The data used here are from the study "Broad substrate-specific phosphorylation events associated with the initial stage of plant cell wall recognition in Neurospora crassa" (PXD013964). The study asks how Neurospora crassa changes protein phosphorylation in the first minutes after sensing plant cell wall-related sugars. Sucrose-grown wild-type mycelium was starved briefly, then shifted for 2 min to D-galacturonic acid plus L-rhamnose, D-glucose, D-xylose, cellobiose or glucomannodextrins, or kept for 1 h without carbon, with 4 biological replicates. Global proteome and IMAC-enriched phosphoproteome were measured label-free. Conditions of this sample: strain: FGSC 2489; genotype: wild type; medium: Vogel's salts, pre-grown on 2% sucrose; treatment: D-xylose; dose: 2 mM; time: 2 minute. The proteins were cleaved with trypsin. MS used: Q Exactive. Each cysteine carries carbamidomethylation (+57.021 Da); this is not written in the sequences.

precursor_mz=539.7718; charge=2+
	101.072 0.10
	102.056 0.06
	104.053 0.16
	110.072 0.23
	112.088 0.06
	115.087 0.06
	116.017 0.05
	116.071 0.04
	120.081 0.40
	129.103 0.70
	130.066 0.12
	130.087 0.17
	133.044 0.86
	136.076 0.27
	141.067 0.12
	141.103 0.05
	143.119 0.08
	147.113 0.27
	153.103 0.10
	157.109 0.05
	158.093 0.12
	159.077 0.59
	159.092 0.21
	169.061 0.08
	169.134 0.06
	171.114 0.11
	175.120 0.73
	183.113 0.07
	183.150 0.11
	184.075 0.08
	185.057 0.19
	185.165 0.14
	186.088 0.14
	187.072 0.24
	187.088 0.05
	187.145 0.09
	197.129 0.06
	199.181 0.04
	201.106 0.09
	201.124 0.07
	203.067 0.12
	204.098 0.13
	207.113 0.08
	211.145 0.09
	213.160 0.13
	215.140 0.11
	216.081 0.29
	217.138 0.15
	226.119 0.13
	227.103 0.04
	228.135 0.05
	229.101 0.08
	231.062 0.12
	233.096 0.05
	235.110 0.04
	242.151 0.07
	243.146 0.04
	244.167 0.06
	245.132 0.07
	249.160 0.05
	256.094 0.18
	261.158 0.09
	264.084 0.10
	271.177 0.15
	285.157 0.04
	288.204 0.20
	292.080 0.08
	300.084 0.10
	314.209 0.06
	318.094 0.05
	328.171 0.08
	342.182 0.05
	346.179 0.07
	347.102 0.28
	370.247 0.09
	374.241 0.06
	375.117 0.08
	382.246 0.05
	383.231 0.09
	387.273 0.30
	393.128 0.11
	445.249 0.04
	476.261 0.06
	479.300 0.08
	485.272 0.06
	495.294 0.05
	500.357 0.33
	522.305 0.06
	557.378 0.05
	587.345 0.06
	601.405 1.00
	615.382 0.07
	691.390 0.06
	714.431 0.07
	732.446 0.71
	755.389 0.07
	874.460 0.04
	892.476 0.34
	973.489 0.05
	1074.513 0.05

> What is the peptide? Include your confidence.
DACMTIVLR - very high

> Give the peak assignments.
104.053,immonium M
112.088,immonium R-NH3
133.044,immonium C(cam)
157.109,y1-H2O+
158.093,y1-NH3+
159.077,a2+
169.061,b2-H2O+
175.120,y1+
187.072,b2+
271.177,y2-NH3+
288.204,y2+
314.209,internal TIV
328.171,internal MTI-H2O
346.179,internal MTI
347.102,b3+
370.247,y3-NH3+
375.117,internal CMT-H2O
387.273,y3+
393.128,internal CMT
445.249,internal MTIV
500.357,y4+
601.405,y5+
714.431,y6-H2O+
732.446,y6+
874.460,y7-H2O+
892.476,y7+